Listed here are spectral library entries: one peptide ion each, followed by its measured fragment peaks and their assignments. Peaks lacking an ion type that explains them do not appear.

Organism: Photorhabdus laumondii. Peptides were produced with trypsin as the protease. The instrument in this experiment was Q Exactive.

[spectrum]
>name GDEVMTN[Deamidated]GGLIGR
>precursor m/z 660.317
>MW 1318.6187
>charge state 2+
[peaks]
102.056; 20% E immonium
104.053; 6% M immonium
145.061; 9% a2
173.056; 51% b2
175.119; 6% y1
201.124; 6% internal EV-CO
229.118; 12% internal EV
232.141; 23% y2
245.077; 5% internal DE
274.104; 6% a3
284.088; 5% b3-H2O
302.099; 84% b3
344.147; 3% internal DEV
345.225; 9% y3
373.172; 14% a4
383.157; 4% b4-H2O
401.167; 21% b4
451.231; 3% y9-H2O²⁺
515.330; 5% y5
572.352; 43% y6
687.379; 30% y7
788.427; 80% y8
901.456; 9% y9-H2O
919.467; 100% y9
1018.536; 17% y10
Confidence: 99%

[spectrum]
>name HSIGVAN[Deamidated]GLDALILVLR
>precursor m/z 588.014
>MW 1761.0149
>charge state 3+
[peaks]
157.134; 5% internal AL-CO
175.119; 21% y1
185.129; 5% internal AL
187.071; 9% internal AN[Deamidated]
199.181; 8% internal LI-CO
201.124; 4% internal SI
225.098; 8% b2
227.175; 9% internal LI
229.118; 9% internal LD
271.177; 7% y2-NH3
286.140; 5% internal VAN[Deamidated]
288.203; 15% y2
300.155; 8% internal LDA
338.183; 5% b3
387.272; 38% y3
395.204; 7% b4
401.167; 15% internal N[Deamidated]GLD
466.280; 6% a5
476.263; 4% b5-H2O
483.238; 7% b10²⁺
494.273; 44% b5
500.356; 92% y4
518.758; 7% b11²⁺
537.316; 5% a6
547.300; 5% b6-H2O
565.310; 35% b6
613.440; 100% y5
680.342; 6% b7
719.348; 4% b8-H2O
726.524; 41% y6
737.358; 45% b8
797.560; 26% y7
850.445; 7% b9
912.589; 43% y8
965.469; 26% b10
1036.507; 40% b11
1149.593; 21% b12
Confidence: 98%

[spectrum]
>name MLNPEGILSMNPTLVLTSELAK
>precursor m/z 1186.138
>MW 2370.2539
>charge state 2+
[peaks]
212.103; 11% internal NP
217.137; 22% a2
227.103; 14% internal PE
245.132; 21% b2
284.124; 29% internal PEG
331.234; 10% y3
341.145; 10% internal NPE
359.175; 33% b3
397.208; 32% internal PEGI
398.167; 11% internal NPEG
510.294; 20% internal PEGIL
547.310; 16% y5
642.290; 23% b6
648.356; 27% y6
727.381; 12% a7
738.348; 20% b7-NH3
755.375; 40% b7
761.441; 41% y7
860.511; 30% y8
868.460; 19% b8
1007.053; 43% y19²⁺
1007.553; 60% y19²⁺ 13C
1171.695; 100% y11
1285.740; 57% y12
1416.779; 38% y13
1503.810; 86% y14
1616.897; 82% y15
1729.976; 12% y16
1787.000; 27% y17
2013.112; 17% y19
Confidence: 99%

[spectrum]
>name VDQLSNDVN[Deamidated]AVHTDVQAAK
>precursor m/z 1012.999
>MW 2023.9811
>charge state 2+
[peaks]
147.113; 12% y1
215.103; 12% b2
218.150; 18% y2
244.093; 17% internal DQ
289.187; 26% y3
343.162; 100% b3
357.177; 11% internal DQL
417.246; 18% y4
428.251; 10% a4
430.194; 8% internal LSND
456.245; 22% b4
516.315; 23% y5
525.268; 8% b5-H2O
543.279; 8% b5
631.343; 15% y6
732.389; 28% y7
772.348; 23% b7
785.380; 18% y15²⁺
841.921; 15% y16²⁺
869.448; 56% y8
897.441; 22% y17-NH3²⁺
905.952; 11% y17²⁺
906.453; 14% y17²⁺ 13C
963.465; 9% y18²⁺
968.520; 26% y9
1003.997; 13% precursor-H2O²⁺
1004.491; 31% precursor-NH3²⁺
1039.556; 29% y10
1154.582; 90% y11
1253.651; 32% y12
1368.681; 18% y13
1482.721; 23% y14
1509.685; 10% b14
1552.735; 9% y15-NH3
1569.754; 41% y15
1736.819; 8% b16
Confidence: 99%